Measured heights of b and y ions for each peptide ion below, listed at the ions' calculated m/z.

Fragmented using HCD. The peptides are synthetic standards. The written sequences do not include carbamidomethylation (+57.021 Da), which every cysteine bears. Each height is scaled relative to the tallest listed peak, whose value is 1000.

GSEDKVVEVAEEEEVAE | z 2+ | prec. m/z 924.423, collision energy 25
```
1. 145.061 [10] [b_2+]
2. 148.060 [241] [y_1+]
3. 219.098 [558] [y_2+]
4. 274.103 [11] [b_3+]
5. 318.166 [188] [y_3+]
6. 389.130 [66] [b_4+]
7. 447.209 [107] [y_4+]
8. 472.240 [47] [b_9++]
9. 507.759 [61] [b_10++]
10. 517.225 [78] [b_5+]
11. 572.280 [174] [b_11++]
12. 576.251 [69] [y_5+]
13. 616.294 [339] [b_6+]
14. 636.801 [316] [b_12++]
15. 701.323 [589] [b_13++]
16. 705.294 [77] [y_6+]
17. 715.362 [704] [b_7+]
18. 765.844 [1000] [b_14++]
19. 787.875 [13] [y_14++]
20. 815.378 [226] [b_15++]
21. 834.336 [67] [y_7+]
22. 844.405 [449] [b_8+]
23. 850.897 [97] [b_16++]
24. 905.373 [147] [y_8+]
25. 943.473 [973] [b_9+]
26. 1004.442 [48] [y_9+]
27. 1014.510 [460] [b_10+]
28. 1133.484 [43] [y_10+]
29. 1143.553 [323] [b_11+]
30. 1232.553 [10] [y_11+]
31. 1272.595 [201] [b_12+]
32. 1401.638 [142] [b_13+]
33. 1530.681 [301] [b_14+]
34. 1574.743 [10] [y_14+]
35. 1629.749 [128] [b_15+]
```

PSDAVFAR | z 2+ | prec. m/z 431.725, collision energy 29
```
1. 175.119 [137] [y_1+]
2. 185.092 [187] [b_2+]
3. 246.156 [43] [y_2+]
4. 300.119 [118] [b_3+]
5. 371.156 [101] [b_4+]
6. 393.224 [166] [y_3+]
7. 470.225 [21] [b_5+]
8. 492.293 [157] [y_4+]
9. 563.330 [291] [y_5+]
10. 678.357 [534] [y_6+]
11. 765.389 [1000] [y_7+]
```

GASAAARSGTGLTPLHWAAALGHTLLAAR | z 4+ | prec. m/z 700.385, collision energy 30
```
1. 129.066 [172] [b_2+]
2. 175.119 [271] [y_1+]
3. 216.098 [93] [b_3+]
4. 261.161 [302] [y_7+++]
5. 317.193 [204] [y_3+]
6. 358.172 [68] [b_5+]
7. 391.238 [242] [y_7++]
8. 419.748 [86] [y_8++]
9. 430.277 [417] [y_4+]
10. 496.613 [348] [y_14+++]
11. 543.361 [593] [y_5+]
12. 547.327 [62] [y_11++]
13. 551.286 [171] [b_13++]
14. 566.658 [582] [y_16+++]
15. 569.297 [79] [b_18+++]
16. 582.846 [244] [y_12++]
17. 585.310 [69] [b_7+]
18. 599.812 [81] [b_14++]
19. 644.409 [1000] [y_6+]
20. 656.354 [83] [b_15++]
21. 673.357 [145] [b_22+++]
22. 675.886 [436] [y_13++]
23. 719.043 [133] [b_23+++]
24. 724.884 [305] [b_16++]
25. 744.415 [519] [y_14++]
26. 752.726 [192] [b_24+++]
27. 800.957 [136] [y_15++]
28. 814.456 [84] [y_24+++]
29. 817.924 [177] [b_17++]
30. 838.135 [68] [y_25+++]
31. 838.489 [694] [y_8+]
32. 849.484 [761] [y_16++]
33. 853.442 [262] [b_18++]
34. 875.473 [72] [b_28+++]
35. 887.433 [304] [b_11+]
36. 888.961 [258] [b_19++]
37. 890.824 [156] [y_27+++]
38. 900.007 [142] [y_17++]
39. 914.503 [89] [y_28+++]
40. 924.479 [395] [b_20++]
41. 951.573 [225] [y_9+]
42. 981.021 [102] [b_21++]
43. 1000.517 [393] [b_12+]
44. 1009.532 [442] [b_22++]
45. 1022.611 [165] [y_10+]
46. 1093.648 [153] [y_11+]
47. 1101.565 [640] [b_13+]
48. 1164.685 [206] [y_12+]
49. 1311.702 [258] [b_15+]
50. 1312.706 [205] [b_28++]
51. 1350.764 [117] [y_13+]
```

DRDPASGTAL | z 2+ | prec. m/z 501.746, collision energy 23
```
1. 132.102 [595] [y_1+]
2. 203.139 [600] [y_2+]
3. 304.187 [78] [y_3+]
4. 387.162 [81] [b_3+]
5. 400.680 [328] [b_8++]
6. 436.199 [243] [b_9++]
7. 448.240 [60] [y_5+]
8. 555.252 [238] [b_5+]
9. 642.284 [173] [b_6+]
10. 699.306 [223] [b_7+]
11. 800.353 [1000] [b_8+]
12. 871.390 [662] [b_9+]
```

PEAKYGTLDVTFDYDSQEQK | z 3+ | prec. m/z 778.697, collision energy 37
```
1. 147.113 [376] [y_1+]
2. 227.103 [1000] [b_2+]
3. 275.171 [371] [y_2+]
4. 298.140 [772] [b_3+]
5. 404.214 [276] [y_3+]
6. 426.235 [317] [b_4+]
7. 488.243 [954] [b_9++]
8. 589.298 [243] [b_5+]
9. 619.305 [792] [y_5+]
10. 646.320 [122] [b_6+]
11. 734.332 [601] [y_6+]
12. 747.367 [251] [b_7+]
13. 860.451 [197] [b_8+]
14. 897.395 [574] [y_7+]
15. 975.478 [478] [b_9+]
16. 1012.422 [656] [y_8+]
17. 1074.547 [141] [b_10+]
18. 1159.490 [281] [y_9+]
19. 1260.538 [219] [y_10+]
```

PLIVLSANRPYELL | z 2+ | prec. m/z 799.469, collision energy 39
```
1. 132.102 [13] [y_1+]
2. 211.144 [1000] [b_2+]
3. 245.186 [19] [y_2+]
4. 324.228 [386] [b_3+]
5. 374.229 [4] [y_3+]
6. 423.297 [88] [b_4+]
7. 536.381 [7] [b_5+]
8. 634.345 [43] [y_5+]
9. 790.446 [18] [y_6+]
10. 904.489 [49] [y_7+]
11. 964.594 [10] [b_9+]
12. 975.526 [68] [y_8+]
13. 1062.558 [283] [y_9+]
14. 1175.642 [262] [y_10+]
15. 1274.710 [249] [y_11+]
16. 1353.753 [11] [b_12+]
17. 1387.794 [150] [y_12+]
18. 1500.878 [31] [y_13+]
```

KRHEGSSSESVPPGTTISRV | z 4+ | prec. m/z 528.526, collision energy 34
```
1. 118.086 [194] [y_1+]
2. 361.219 [120] [y_3+]
3. 391.699 [31] [b_7++]
4. 415.740 [166] [y_8++]
5. 435.215 [66] [b_8++]
6. 464.267 [1000] [y_9++]
7. 474.303 [107] [y_4+]
8. 499.736 [155] [b_9++]
9. 543.252 [541] [b_10++]
10. 575.351 [103] [y_5+]
11. 592.786 [639] [b_11++]
12. 733.420 [151] [y_7+]
13. 830.473 [469] [y_8+]
14. 927.526 [88] [y_9+]
15. 1085.497 [32] [b_10+]
```

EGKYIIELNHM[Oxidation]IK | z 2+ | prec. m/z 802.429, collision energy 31
```
1. 147.113 [99] [y_1+]
2. 260.197 [107] [y_2+]
3. 315.166 [311] [b_3+]
4. 407.232 [223] [y_3+]
5. 478.230 [1000] [b_4+]
6. 544.291 [244] [y_4+]
7. 563.818 [37] [y_9++]
8. 591.314 [608] [b_5+]
9. 599.317 [68] [b_10++]
10. 645.350 [126] [y_10++]
11. 658.334 [210] [y_5+]
12. 672.834 [190] [b_11++]
13. 704.398 [206] [b_6+]
14. 709.397 [115] [y_11++]
15. 729.376 [73] [b_12++]
16. 737.908 [107] [y_12++]
17. 771.418 [333] [y_6+]
18. 833.440 [81] [b_7+]
19. 900.461 [625] [y_7+]
20. 946.524 [41] [b_8+]
21. 1013.545 [861] [y_8+]
22. 1060.567 [51] [b_9+]
23. 1126.629 [547] [y_9+]
24. 1197.626 [47] [b_10+]
25. 1289.692 [363] [y_10+]
```

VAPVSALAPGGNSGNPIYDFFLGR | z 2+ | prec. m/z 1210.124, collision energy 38
```
1. 171.113 [77] [b_2+]
2. 175.119 [155] [y_1+]
3. 232.140 [119] [y_2+]
4. 268.166 [145] [b_3+]
5. 345.224 [53] [y_3+]
6. 492.293 [81] [y_4+]
7. 525.303 [92] [b_6+]
8. 638.387 [70] [b_7+]
9. 639.361 [956] [y_5+]
10. 754.388 [157] [y_6+]
11. 917.452 [150] [y_7+]
12. 1127.588 [432] [y_9+]
13. 1241.631 [59] [y_10+]
14. 1298.653 [104] [y_11+]
15. 1385.685 [101] [y_12+]
16. 1710.823 [1000] [y_16+]
17. 1781.861 [117] [y_17+]
```

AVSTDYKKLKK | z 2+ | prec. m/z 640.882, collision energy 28
```
1. 147.113 [231] [y_1+]
2. 171.113 [304] [b_2+]
3. 258.145 [98] [b_3+]
4. 275.208 [113] [y_2+]
5. 555.830 [1000] [y_9++]
6. 567.830 [300] [b_10++]
7. 605.364 [110] [y_10++]
8. 807.545 [180] [y_6+]
9. 922.572 [110] [y_7+]
10. 1006.557 [242] [b_9+]
11. 1023.620 [151] [y_8+]
12. 1110.652 [642] [y_9+]
13. 1134.652 [161] [b_10+]
```

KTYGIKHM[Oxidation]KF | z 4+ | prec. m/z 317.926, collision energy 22
```
1. 166.086 [63] [y_1+]
2. 230.150 [87] [b_2+]
3. 273.823 [43] [y_6+++]
4. 276.829 [31] [b_7+++]
5. 282.163 [39] [b_5++]
6. 289.641 [62] [y_4++]
7. 292.830 [80] [y_7+++]
8. 294.181 [61] [y_2+]
9. 347.185 [80] [y_8+++]
10. 353.689 [379] [y_5++]
11. 380.867 [179] [y_9+++]
12. 393.213 [34] [b_3+]
13. 410.231 [177] [y_6++]
14. 438.742 [1000] [y_7++]
15. 441.217 [104] [y_3+]
16. 450.235 [73] [b_4+]
17. 520.273 [211] [y_8++]
18. 578.276 [126] [y_4+]
19. 706.370 [56] [y_5+]
```

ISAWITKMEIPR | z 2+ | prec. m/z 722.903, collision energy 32
```
1. 175.119 [85] [y_1+]
2. 201.123 [66] [b_2+]
3. 272.172 [231] [y_2+]
4. 385.256 [136] [y_3+]
5. 387.221 [23] [y_6++]
6. 437.744 [52] [y_7++]
7. 458.240 [236] [b_4+]
8. 494.286 [83] [y_8++]
9. 514.298 [93] [y_4+]
10. 571.324 [48] [b_5+]
11. 587.320 [228] [b_10++]
12. 587.326 [228] [y_9++]
13. 622.845 [165] [y_10++]
14. 645.339 [365] [y_5+]
15. 666.361 [294] [y_11++]
16. 672.372 [19] [b_6+]
17. 773.434 [308] [y_6+]
18. 874.482 [1000] [y_7+]
19. 931.507 [25] [b_8+]
20. 987.566 [576] [y_8+]
21. 1060.550 [37] [b_9+]
22. 1173.634 [180] [b_10+]
23. 1173.645 [180] [y_9+]
24. 1244.682 [77] [y_10+]
25. 1331.714 [45] [y_11+]
```